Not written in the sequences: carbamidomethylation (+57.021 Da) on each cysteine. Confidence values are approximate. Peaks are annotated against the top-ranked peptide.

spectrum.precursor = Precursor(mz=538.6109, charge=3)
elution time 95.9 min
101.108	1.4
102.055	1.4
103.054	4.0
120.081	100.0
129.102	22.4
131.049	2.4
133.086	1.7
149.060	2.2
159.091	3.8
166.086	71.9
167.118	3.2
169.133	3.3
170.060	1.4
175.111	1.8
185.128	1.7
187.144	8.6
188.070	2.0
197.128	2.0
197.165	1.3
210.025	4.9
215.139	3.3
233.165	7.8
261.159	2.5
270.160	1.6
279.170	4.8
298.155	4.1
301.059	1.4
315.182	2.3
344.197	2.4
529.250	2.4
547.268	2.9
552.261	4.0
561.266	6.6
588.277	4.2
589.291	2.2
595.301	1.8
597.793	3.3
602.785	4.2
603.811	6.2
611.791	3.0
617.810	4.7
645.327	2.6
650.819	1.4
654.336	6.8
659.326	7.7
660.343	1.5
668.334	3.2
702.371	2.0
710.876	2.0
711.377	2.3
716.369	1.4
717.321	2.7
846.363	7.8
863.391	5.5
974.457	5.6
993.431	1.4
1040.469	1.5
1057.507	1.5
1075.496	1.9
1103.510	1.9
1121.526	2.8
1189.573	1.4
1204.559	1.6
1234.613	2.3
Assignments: 166.086 -> y1 +F | 279.170 -> y2 +I | 315.182 -> b2 +KW | 588.277 -> b5 +GTD | 717.321 -> b6 +E | 846.363 -> b7 +E | 974.457 -> b8 +K | 1121.526 -> b9 +F | 561.266 -> b9++ | 1234.613 -> b10 +I | 617.810 -> b10++ | 668.334 -> b11++ +T | 261.159 -> y2-H2O | 298.155 -> b2-NH3 | 1103.510 -> b9-H2O | 552.261 -> b9-H2O++ | 659.326 -> b11-H2O++ | 101.108 -> a1 | 187.144 -> int IT-CO | 197.128 -> int IT-H2O | 215.139 -> int IT | 102.055 -> imm. E | 120.081 -> imm. F | 159.091 -> imm. W
Candidate: KWGTDEEKFITIF 99%
Modifications: none | Calculated mass: 1612.8137 Da | Error: -1.8 ppm | Intensity explained: 67% | Bonds covered: 9 of 12 | Source protein: Annexin A5 (ANXA5, P08758) | Protein's organism: Homo sapiens | Observed mass: 1612.811 Da

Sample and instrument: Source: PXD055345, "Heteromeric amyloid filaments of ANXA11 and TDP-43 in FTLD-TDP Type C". In terms of species, the sample is from Homo sapiens. Conditions of this sample: material: prefrontal cortex, sarkosyl-insoluble filament extract; clinical group: FTLD-TDP type C; extract: sarkosyl-insoluble, chymotrypsin digest; fraction: 1. Digested with chymotrypsin. The peptide ions were fragmented by HCD; the mass spectrometer was Q Exactive Plus.